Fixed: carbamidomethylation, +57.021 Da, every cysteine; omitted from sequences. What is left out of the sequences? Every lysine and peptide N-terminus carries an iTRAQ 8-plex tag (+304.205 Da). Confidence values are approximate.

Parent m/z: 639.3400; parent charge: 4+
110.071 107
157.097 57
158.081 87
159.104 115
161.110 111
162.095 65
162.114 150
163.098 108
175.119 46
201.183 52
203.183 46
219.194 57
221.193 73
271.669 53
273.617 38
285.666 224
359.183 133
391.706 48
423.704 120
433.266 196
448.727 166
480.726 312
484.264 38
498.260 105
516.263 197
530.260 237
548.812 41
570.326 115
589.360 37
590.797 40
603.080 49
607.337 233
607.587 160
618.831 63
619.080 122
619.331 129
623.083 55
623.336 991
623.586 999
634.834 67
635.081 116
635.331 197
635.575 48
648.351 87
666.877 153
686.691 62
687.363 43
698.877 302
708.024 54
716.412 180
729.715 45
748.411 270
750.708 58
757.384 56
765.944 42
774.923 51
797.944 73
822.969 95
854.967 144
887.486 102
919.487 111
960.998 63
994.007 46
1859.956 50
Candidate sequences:
1. QHM(+15.99)ENVVTAQKEM(+15.99)NVR (99%)
Modifications: oxidation on M3 and oxidation on M13
Error: +2.2 ppm
Matched intensity: 66%
Precursor neutral mass: 2553.331 Da
Fragment matches: {"110.071": "Imm-H", "175.119": "y1", "285.666": "b2(2+)", "359.183": "b3(2+)", "423.704": "b4(2+)", "433.266": "b1", "480.726": "b5(2+)", "530.260": "b6(2+)", "548.812": "y6(2+)", "570.326": "b2", "623.336": "p-CH4SO(4+)", "623.586": "p-CH4SO(4+) isotope", "634.834": "p-H2O(4+)", "635.081": "p-NH3(4+)", "635.331": "p-NH3(4+) isotope", "635.575": "p-NH3(4+) 2nd isotope", "648.351": "y8(2+)", "666.877": "y9-CH4SO(2+)", "698.877": "y9(2+)", "708.024": "y15(3+)", "716.412": "y10-CH4SO(2+)", "748.411": "y10(2+)", "765.944": "y11-CH4SO(2+)", "797.944": "y11(2+)", "822.969": "y12-CH4SO(2+)", "854.967": "y12(2+)", "887.486": "y13-CH4SO(2+)", "919.487": "y13(2+)"}

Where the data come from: The sample was prepared from Phaeodactylum tricornutum. Experimental condition: material: cells; fraction: fraction 1. Recorded on LTQ Orbitrap Velos.